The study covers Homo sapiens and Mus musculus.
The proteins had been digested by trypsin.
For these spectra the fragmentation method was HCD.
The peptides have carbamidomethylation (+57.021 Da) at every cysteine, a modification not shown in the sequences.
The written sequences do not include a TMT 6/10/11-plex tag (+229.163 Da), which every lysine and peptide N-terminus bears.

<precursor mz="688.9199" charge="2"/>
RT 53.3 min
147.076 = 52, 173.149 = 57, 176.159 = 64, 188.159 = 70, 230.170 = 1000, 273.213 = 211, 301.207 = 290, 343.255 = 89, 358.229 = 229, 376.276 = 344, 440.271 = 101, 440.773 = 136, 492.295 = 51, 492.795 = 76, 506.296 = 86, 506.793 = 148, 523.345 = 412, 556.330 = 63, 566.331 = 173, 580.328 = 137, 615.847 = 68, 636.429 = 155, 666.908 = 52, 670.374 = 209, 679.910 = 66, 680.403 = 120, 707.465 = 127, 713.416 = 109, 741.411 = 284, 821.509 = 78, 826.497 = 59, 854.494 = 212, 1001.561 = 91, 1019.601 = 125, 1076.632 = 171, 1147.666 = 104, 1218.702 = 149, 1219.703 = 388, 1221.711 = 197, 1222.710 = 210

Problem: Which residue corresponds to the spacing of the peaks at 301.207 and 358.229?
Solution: The difference is 57.022, which corresponds to glycine (G), residue mass 57.021.

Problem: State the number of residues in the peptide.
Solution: 9 residues in total.

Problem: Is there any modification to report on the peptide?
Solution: None.

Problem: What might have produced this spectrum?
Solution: AGPTNAIFK
Est. probability: 99%

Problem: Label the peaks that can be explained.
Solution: 230.170 intact tag, 523.345 y2, 376.276 y1, 301.207 b1, 741.411 b6, 358.229 b2, 854.494 b7, 273.213 a1, 670.374 b5, 1076.632 y8, 636.429 y3, 707.465 y4, 1019.601 y7, 680.403 precursor-NH3 2+, 713.416 a6, 1001.561 b8, 821.509 y5, 679.910 precursor-H2O 2+, 556.330 b4, 826.497 a7

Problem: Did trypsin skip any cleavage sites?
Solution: The peptide contains none.

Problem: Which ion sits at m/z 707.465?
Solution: m/z 707.465 corresponds to y4, i.e. the last 4 residues (AIFK), charge 1+.